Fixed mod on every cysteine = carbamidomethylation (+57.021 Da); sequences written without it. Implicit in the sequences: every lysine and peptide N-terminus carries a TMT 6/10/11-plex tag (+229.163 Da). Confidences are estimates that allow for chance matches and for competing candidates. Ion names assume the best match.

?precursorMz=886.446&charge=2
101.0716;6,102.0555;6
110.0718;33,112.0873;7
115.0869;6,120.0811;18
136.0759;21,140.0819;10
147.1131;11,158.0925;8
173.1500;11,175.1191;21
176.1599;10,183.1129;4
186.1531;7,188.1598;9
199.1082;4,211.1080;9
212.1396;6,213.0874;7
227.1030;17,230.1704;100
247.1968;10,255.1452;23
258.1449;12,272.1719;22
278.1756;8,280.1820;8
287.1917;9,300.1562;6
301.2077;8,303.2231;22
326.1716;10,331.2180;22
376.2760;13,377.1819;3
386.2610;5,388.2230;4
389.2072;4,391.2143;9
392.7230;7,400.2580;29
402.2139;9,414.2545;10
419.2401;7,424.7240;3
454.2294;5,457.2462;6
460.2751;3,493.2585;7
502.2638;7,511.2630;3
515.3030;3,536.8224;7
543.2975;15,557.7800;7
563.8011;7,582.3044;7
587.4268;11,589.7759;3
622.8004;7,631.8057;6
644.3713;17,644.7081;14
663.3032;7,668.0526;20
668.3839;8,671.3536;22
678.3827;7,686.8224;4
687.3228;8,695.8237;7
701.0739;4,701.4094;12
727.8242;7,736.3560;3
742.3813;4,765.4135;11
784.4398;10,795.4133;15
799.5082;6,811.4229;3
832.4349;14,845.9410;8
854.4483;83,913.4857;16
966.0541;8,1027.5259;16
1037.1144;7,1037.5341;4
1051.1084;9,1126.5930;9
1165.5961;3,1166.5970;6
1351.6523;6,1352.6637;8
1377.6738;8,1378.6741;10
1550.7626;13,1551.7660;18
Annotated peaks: 175.12: y1 +R, 272.17: y2 +P, 419.24: y3 +F, 582.30: y4 +Y, 795.41: y6 +NV, 1037.53: y8 +LE, 1165.60: y9 +Q, 331.22: b1 +T, 158.09: y1-NH3, 255.15: y2-NH3, 402.21: y3-NH3, 1377.67: y11-CH4SO, 414.25: b2-CH4SO, 543.30: b3-CH4SO, 671.35: b4-CH4SO, 784.44: b5-CH4SO, 913.49: b6-CH4SO, 1027.53: b7-CH4SO, 1126.59: b8-CH4SO, 303.22: a1, 854.45: precursor-CH4SO++, 101.07: immonium Q, 102.06: immonium E, 112.09: immonium R-NH3, 120.08: immonium F, 136.08: immonium Y, 230.17: cleaved tag, 1378.67: y11-CH4SO iso1
Match: TM[Oxidation]EQLENVYFPR (99%)
PTMs: oxidation on M2 | Formula: C76[13C]4H123N18[15N]O24S | Calculated mass: 1770.8814 Da | Share of listed intensity explained: 46% | Protein: Exocyst complex component 6 (Exoc6, Q8R313) | Residues: 158-169 | Neutral mass: 1770.877 Da | Stretches of unproven order: M2-E3, L5-E6, N7-V8

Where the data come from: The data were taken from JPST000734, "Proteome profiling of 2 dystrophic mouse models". Sample from Mus musculus. Sample details: strain: C57BL/6 background; material: tibialis anterior muscle; health: mixed: healthy and Duchenne muscular dystrophy models; time: 80 weeks of age; multiplexed genotypes: wild type, mdx, mdx52 (3 mice each); fraction: IEF fraction 48. The digest was prepared with trypsin. MS instrument: Q Exactive | fragmentation: HCD.